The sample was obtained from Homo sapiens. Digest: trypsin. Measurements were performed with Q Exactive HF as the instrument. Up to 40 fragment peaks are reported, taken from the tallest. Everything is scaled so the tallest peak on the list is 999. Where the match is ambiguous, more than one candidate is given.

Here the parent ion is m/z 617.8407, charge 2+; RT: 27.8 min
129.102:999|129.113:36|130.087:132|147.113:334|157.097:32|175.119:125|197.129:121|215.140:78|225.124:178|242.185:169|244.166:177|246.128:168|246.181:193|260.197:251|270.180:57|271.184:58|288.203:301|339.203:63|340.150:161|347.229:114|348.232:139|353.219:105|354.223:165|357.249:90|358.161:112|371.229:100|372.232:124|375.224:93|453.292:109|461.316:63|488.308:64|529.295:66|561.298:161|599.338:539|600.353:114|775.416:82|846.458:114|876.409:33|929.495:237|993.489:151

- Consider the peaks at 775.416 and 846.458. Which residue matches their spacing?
  Gap 71.042: alanine (A), residue mass 71.037.

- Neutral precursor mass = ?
  It is 1233.667 Da, since (m/z − 1.00728) × 2 gives that value.

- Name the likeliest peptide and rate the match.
  IKM(+15.99)ATADEIVK, 99%

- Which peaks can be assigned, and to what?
  y1-H2O at 129.102 | y1 at 147.113 | y9-CH4SO at 929.495 | y2 at 246.181 | b2 at 242.185 | internal-DEI-H2O at 340.150 | b5 at 561.298 | y9 at 993.489 | y1-NH3 at 130.087 | y8 at 846.458 | internal-DEI at 358.161 | y7 at 775.416 | y4 at 488.308 | b8 at 876.409

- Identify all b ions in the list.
  b2, b5 and b8.